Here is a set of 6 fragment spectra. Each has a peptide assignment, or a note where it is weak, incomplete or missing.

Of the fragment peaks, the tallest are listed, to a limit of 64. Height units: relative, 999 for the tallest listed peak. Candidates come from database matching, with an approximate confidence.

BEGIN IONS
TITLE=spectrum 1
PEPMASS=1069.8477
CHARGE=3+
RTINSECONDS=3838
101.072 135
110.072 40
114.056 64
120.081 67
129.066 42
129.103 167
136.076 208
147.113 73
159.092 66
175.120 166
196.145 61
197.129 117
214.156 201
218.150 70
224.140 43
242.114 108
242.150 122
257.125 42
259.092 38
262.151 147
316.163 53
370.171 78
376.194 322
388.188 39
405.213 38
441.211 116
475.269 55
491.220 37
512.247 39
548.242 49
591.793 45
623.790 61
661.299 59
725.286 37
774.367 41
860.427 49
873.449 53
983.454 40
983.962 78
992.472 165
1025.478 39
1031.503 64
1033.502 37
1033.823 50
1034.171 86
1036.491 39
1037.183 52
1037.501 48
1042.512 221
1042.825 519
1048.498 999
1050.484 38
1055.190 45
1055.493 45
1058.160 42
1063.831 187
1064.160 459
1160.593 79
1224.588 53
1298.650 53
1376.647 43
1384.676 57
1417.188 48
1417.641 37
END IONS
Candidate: QLYEEEIRELQSQISDTSVVLSM[Oxidation]DNSR, carrying a sodium ion in place of a proton (+21.982 Da) at an undetermined site - 40%
Neutral mass: 3206.521 Da
Fragment assignments: 101.072 is a1; 136.076 is imm. Y; 175.120 is y1; 214.156 is a2; 224.140 is b2-H2O; 242.150 is b2; 262.151 is y2; 376.194 is y3; 388.188 is b3-NH3; 405.213 is b3; 491.220 is y4; 661.299 is y12-H2O++; 725.286 is y6; 983.454 is b16-H2O++; 983.962 is b16-NH3++; 992.472 is b16++; 1063.831 is precursor-H2O+++; 1064.160 is precursor-NH3+++; 1160.593 is y11-CH4SO; 1224.588 is y11

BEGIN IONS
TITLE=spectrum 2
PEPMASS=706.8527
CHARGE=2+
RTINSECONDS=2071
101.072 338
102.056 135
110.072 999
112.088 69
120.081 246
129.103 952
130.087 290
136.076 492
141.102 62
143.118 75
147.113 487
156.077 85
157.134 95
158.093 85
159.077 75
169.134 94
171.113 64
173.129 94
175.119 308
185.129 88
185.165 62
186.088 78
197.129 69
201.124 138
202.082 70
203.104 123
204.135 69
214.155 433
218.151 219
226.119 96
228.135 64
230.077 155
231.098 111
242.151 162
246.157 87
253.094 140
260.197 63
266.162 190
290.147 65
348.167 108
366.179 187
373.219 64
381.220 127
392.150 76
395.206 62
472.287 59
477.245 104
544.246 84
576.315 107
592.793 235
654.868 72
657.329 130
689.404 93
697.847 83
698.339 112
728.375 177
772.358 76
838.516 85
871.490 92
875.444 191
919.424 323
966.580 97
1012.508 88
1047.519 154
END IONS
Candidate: LDHKFDLM[Dioxidation]YAK - 90%
Modifications: dioxidation on M8; Calculated mass: 1411.6806 Da; Bonds covered: 8 of 10; Neutral mass: 1411.691 Da
Fragment assignments: 110.072 is imm. H; 120.081 is imm. F; 129.103 is y1-H2O; 130.087 is y1-NH3; 136.076 is imm. Y; 147.113 is y1; 201.124 is a2; 218.151 is y2; 253.094 is internal DH; 266.162 is internal HK; 348.167 is b3-H2O; 366.179 is b3; 392.150 is internal DLM[Dioxidation]; 477.245 is b4-NH3; 544.246 is y4; 592.793 is y9++; 657.329 is y5; 697.847 is precursor-H2O++; 698.339 is precursor-NH3++; 772.358 is y6; 919.424 is y7; 1047.519 is y8

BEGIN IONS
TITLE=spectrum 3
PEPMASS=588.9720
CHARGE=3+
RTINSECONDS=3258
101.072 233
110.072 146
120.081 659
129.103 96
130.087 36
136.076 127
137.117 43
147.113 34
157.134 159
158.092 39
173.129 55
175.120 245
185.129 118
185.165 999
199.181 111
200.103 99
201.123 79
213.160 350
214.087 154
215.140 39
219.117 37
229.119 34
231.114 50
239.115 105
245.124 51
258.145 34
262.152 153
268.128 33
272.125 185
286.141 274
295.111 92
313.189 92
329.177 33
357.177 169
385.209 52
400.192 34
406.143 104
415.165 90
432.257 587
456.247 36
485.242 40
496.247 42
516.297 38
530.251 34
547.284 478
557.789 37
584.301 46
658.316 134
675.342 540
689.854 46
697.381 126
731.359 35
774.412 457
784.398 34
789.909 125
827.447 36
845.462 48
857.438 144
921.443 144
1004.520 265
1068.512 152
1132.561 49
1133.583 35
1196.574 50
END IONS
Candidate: IVGDLAQFM[Oxidation]VQN[Deamidated]GLSR - 99%
Modifications: oxidation on M9 and deamidation on N12; Calculated mass: 1763.8876 Da; Bonds covered: 11 of 15; Protein: Pyruvate carboxylase, mitochondrial (PC, P11498); Neutral mass: 1763.894 Da
Fragment assignments: 101.072 is imm. Q; 120.081 is imm. F; 157.134 is internal LA-CO; 158.092 is y1-NH3; 173.129 is internal LS-CO; 175.120 is y1; 185.129 is internal LA; 185.165 is a2; 200.103 is internal AQ; 201.123 is internal LS; 213.160 is b2; 229.119 is internal DL; 245.124 is y2-NH3; 258.145 is internal GLS; 262.152 is y2; 272.125 is internal VGD; 286.141 is internal GDL; 295.111 is internal FM[Oxidation]; 313.189 is internal LAQ; 357.177 is internal GDLA; 385.209 is b4; 432.257 is y4; 547.284 is y5; 658.316 is y6-NH3; 675.342 is y6; 774.412 is y7; 921.443 is y8; 1004.520 is y9-CH4SO; 1068.512 is y9; 1196.574 is y10

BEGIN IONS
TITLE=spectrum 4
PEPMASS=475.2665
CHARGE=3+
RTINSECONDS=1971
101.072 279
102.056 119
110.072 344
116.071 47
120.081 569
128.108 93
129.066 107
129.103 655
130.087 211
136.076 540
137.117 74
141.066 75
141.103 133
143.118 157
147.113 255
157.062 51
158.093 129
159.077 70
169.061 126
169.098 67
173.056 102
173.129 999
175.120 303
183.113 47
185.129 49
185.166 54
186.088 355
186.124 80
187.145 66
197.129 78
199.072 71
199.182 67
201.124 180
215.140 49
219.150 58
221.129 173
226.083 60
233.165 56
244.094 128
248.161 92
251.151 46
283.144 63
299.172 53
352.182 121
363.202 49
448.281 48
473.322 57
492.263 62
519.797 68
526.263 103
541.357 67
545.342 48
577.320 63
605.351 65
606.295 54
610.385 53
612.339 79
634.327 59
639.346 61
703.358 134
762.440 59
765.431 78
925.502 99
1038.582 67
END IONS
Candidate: TVGQLYK[Carbamidomethyl]ESLTK - 75%
Neutral mass: 1422.778 Da
Fragment assignments: 101.072 is imm. Q; 102.056 is imm. E; 116.071 is y2-NH3++; 129.103 is y1-H2O; 130.087 is y1-NH3; 136.076 is imm. Y; 147.113 is y1; 173.129 is a2; 183.113 is b2-H2O; 201.124 is b2; 248.161 is y2; 299.172 is internal GQL; 448.281 is y4; 519.797 is y8++; 577.320 is y5; 612.339 is y10++; 639.346 is b11++; 762.440 is y6; 925.502 is y7; 1038.582 is y8

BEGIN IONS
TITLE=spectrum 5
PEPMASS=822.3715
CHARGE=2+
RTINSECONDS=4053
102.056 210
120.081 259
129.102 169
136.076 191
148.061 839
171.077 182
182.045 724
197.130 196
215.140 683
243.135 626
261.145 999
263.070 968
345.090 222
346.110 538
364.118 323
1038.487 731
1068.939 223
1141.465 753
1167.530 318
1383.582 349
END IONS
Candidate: DM[Oxidation]TLEGDDLILEIE with a sodium ion in place of a proton (+21.982 Da); the site is not settled - 90%
Protein: Pyruvate carboxylase, mitochondrial (PC, P11498); Neutral mass: 1642.728 Da
Fragment assignments: 102.056 is imm. E; 148.061 is y1; 197.130 is internal TL-H2O; 215.140 is internal TL; 243.135 is y2-H2O; 261.145 is y2; 263.070 is b2; 346.110 is b3-H2O; 364.118 is b3; 1038.487 is y9; 1141.465 is b10; 1167.530 is y10; 1383.582 is b12

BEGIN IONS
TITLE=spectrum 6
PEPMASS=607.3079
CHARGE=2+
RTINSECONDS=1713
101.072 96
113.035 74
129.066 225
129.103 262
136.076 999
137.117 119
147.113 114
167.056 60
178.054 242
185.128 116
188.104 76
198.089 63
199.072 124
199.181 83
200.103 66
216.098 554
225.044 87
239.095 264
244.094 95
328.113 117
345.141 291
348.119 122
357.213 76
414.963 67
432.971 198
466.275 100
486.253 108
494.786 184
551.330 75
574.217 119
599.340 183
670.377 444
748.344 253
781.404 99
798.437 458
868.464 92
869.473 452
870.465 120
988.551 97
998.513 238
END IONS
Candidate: TNEAQAIETAR[Label:13C(6)15N(4)] - 99%
Modifications: a heavy SILAC label on R11; Calculated mass: 1212.5974 Da; Bonds covered: 8 of 10; Neutral mass: 1212.601 Da
Fragment assignments: 101.072 is imm. Q; 185.128 is y1; 188.104 is a2; 198.089 is b2-H2O; 199.072 is b2-NH3; 200.103 is internal AQ; 216.098 is b2; 244.094 is internal NE; 328.113 is b3-NH3; 345.141 is b3; 357.213 is y3; 486.253 is y4; 599.340 is y5; 670.377 is y6; 781.404 is y7-NH3; 798.437 is y7; 869.473 is y8; 998.513 is y9

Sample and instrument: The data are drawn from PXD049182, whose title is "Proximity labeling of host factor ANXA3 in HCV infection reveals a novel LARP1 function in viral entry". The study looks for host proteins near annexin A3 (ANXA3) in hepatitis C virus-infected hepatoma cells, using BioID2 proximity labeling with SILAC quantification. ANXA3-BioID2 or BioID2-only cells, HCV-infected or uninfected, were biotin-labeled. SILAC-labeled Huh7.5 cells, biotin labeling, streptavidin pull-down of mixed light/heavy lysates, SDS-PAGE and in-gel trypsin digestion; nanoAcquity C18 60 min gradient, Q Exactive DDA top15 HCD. Cleaved with trypsin. For these measurements the instrument was Q Exactive and fragmentation was done by HCD.